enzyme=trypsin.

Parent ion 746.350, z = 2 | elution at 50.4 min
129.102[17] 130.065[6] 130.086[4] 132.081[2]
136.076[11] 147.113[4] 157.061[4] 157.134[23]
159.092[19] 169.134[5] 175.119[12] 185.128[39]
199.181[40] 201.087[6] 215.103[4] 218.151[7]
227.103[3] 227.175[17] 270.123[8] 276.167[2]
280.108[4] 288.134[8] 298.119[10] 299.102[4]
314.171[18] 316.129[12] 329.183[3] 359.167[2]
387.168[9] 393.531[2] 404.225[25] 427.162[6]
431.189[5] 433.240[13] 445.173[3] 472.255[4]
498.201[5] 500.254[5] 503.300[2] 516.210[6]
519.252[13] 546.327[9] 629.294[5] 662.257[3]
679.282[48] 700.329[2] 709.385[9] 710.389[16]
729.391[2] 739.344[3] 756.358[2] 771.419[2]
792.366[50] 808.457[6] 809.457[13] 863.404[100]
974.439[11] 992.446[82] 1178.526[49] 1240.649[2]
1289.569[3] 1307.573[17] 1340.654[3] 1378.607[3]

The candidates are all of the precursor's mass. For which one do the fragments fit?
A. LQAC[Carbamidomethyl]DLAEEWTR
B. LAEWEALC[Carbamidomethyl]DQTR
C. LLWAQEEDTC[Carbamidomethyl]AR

Choice B (LAEWEALC[Carbamidomethyl]DQTR).

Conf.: almost certain
Annotation: y1 175.119; y2 276.167; y3 404.225; y4 519.252; y5 679.282; y6 792.366; y7 863.404; y8 992.446; y9 1178.526; y10 1307.573; y11 1378.607; b2 185.128; b3 314.171; b4 500.254; b5 629.294; b6 700.329; y5-17 662.257; y8-18 974.439; y10-18 1289.569; a2 157.134; a4 472.255; int. AE 201.087; int. EW-28 288.134; int. EW-18 298.119; int. EW 316.129; int. AEW 387.168; int. EWE-18 427.162; int. EWE 445.173; int. AEWE 516.210; immonium W 159.092